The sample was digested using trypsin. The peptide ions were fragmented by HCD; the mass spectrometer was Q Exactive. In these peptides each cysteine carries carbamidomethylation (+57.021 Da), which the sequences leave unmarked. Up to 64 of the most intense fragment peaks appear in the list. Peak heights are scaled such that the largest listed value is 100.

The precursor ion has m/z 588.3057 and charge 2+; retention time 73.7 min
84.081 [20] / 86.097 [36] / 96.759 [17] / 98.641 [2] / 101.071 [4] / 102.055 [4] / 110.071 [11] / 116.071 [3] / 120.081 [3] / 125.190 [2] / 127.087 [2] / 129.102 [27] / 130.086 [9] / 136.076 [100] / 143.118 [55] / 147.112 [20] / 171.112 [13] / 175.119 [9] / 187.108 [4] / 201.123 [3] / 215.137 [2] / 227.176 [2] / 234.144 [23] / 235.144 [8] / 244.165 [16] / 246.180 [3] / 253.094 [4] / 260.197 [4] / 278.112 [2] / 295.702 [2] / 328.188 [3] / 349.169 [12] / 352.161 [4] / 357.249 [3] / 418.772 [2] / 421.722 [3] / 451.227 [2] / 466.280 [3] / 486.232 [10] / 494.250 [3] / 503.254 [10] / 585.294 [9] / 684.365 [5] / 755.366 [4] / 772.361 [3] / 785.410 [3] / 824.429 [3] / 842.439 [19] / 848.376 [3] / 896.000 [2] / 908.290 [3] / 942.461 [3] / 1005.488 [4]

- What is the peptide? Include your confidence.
  GLYGTVVHN[Deamidated]SK [high]

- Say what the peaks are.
  - immonium Y, 136.076
- a2+, 143.118
- immonium L/I, 86.097
- y1-H2O+, 129.102
- y2+, 234.144
- y1+, 147.112
- immonium K-NH3, 84.081
- y8+, 842.439
- b2+, 171.112
- y3+, 349.169
- immonium H, 110.071
- y4+, 486.232
- y9++, 503.254
- y5+, 585.294
- y1-NH3+, 130.086
- y6+, 684.365
- y9+, 1005.488
- HN[Deamidated] internal, 253.094
- VHN[Deamidated] internal, 352.161
- y8-H2O+, 824.429
- y8++, 421.722
- y7+, 785.410
- b9+, 942.461
- y9-H2O++, 494.250
- TV internal, 201.123
- VVHN[Deamidated] internal, 451.227